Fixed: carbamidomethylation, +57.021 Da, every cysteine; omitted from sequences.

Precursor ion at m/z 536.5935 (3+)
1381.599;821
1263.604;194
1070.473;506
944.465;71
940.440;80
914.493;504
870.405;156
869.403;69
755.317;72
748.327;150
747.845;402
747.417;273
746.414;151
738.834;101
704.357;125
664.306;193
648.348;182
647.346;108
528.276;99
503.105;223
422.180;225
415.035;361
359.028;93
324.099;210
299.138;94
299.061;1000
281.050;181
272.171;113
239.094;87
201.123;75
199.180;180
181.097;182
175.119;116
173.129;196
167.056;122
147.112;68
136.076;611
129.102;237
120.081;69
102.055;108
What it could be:
1) ILSREDTEEISCR | good, 90%
PTMs: only the fixed ones; Formula: C64H110N20O26S; Calculated monoisotopic mass: 1606.7621 Da; Share of listed intensity explained: 25%; Bond coverage: 5 of 12; Organism: Homo sapiens; Order not shown by the fragments: S3-E8, E9-I10, S11-C12
Ion assignments:
175.12,y1
422.18,y3
664.31,y5
1381.60,y11
747.85,y12++
944.47,b8
738.83,y12-H2O++
199.18,a2
102.06,Imm-E

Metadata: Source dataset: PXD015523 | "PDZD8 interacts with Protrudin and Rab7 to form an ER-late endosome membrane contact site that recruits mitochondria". The sample is from Homo sapiens. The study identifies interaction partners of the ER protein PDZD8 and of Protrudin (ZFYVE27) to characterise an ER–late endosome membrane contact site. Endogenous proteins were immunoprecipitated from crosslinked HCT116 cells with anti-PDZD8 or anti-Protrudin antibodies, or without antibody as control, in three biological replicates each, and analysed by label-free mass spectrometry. Sample conditions: strain: HCT116; material: cells; treatment: DSP crosslinking; extract: immunoprecipitation, on-bead tryptic digest. Digestion of the proteins employed trypsin. Instrument = Q Exactive Plus. The peak lists were processed by MaxQuant, which moves fragments of known charge to their 1+ m/z.